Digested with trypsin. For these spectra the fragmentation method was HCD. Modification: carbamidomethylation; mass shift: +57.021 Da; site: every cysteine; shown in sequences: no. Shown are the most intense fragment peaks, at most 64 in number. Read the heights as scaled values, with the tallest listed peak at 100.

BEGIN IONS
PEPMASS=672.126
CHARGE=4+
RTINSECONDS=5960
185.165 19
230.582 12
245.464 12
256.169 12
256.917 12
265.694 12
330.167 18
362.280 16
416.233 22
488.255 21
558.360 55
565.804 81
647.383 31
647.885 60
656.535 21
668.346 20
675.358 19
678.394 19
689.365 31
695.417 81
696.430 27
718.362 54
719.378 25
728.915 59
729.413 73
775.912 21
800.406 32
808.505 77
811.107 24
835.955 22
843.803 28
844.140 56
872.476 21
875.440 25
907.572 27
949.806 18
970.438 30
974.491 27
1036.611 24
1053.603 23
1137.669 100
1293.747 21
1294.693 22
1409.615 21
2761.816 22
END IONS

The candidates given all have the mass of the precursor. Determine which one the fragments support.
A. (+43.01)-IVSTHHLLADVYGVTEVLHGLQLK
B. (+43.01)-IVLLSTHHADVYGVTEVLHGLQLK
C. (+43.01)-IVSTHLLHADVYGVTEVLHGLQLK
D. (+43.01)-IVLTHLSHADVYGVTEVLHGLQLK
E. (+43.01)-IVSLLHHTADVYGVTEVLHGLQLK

Which one? A, (+43.01)-IVSTHHLLADVYGVTEVLHGLQLK. Matched b and y fragment ions: 15 for A, 13 for B, 13 for C, 13 for D and 13 for E.

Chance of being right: 0.99
What each peak is: 256.17 [b2]; 330.17 [int. VTE]; 416.23 [b7^2+]; 558.36 [y5]; 565.80 [b10^2+]; 647.38 [y12^2+]; 678.39 [y6-NH3]; 695.42 [y6]; 718.36 [b6]; 728.92 [y13^2+]; 729.41 [y13^2+ M+1]; 808.51 [y7]; 835.96 [y15^2+]; 843.80 [y23^3+]; 844.14 [y23^3+ M+1]; 907.57 [y8]; 1036.61 [y9]; 1137.67 [y10]; 1293.75 [y12]